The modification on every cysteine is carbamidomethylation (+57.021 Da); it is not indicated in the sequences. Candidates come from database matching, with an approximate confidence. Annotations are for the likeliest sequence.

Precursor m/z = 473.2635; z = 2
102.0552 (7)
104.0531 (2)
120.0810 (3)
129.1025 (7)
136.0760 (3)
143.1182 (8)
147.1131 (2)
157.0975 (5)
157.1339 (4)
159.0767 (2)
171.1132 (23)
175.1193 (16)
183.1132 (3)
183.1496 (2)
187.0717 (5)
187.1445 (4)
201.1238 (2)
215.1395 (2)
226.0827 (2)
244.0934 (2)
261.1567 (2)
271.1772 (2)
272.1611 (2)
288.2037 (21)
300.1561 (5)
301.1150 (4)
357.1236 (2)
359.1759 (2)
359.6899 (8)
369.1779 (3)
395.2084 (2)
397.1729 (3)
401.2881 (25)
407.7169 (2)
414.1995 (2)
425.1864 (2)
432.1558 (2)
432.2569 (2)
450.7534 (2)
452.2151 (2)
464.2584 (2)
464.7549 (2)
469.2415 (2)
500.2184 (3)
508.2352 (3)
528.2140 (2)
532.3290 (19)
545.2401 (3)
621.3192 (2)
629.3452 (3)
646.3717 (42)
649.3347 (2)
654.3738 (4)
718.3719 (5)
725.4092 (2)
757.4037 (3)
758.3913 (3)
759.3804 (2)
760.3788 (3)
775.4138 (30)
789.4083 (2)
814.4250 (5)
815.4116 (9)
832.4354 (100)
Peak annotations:
175.12  y(1)
288.20  y(2)
401.29  y(3)
532.33  y(4)
646.37  y(5)
775.41  y(6)
832.44  y(7)
171.11  b(2)
300.16  b(3)
414.20  b(4)
545.24  b(5)
271.18  y(2)-NH3
629.35  y(5)-NH3
757.40  y(6)-H2O
758.39  y(6)-NH3
814.43  y(7)-H2O
815.41  y(7)-NH3
407.72  y(7)-H2O(2+)
397.17  b(4)-NH3
528.21  b(5)-NH3
143.12  a(2)
272.16  a(3)
464.26  precursor-H2O(2+)
464.75  precursor-NH3(2+)
159.08  GE-CO internal
187.07  GE internal
226.08  EN-H2O internal
244.09  EN internal
301.12  GEN internal
359.18  NMI internal
432.16  GENM internal
102.06  E immonium
104.05  M immonium
Shortlist:
* LGENMILR - confident, 99%
Modifications: none | Molecular formula: C40H72N12O12S | Calculated monoisotopic mass: 944.5113 Da | Explained intensity: 80% | Bond coverage: 7 of 7 | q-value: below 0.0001 | Residues whose order the peaks leave open: none

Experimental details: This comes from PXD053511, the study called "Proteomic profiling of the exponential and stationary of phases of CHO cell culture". The sample material stems from Cricetulus griseus. The peptides come from proteins digested with trypsin. Instrument and fragmentation method: Orbitrap Eclipse, HCD.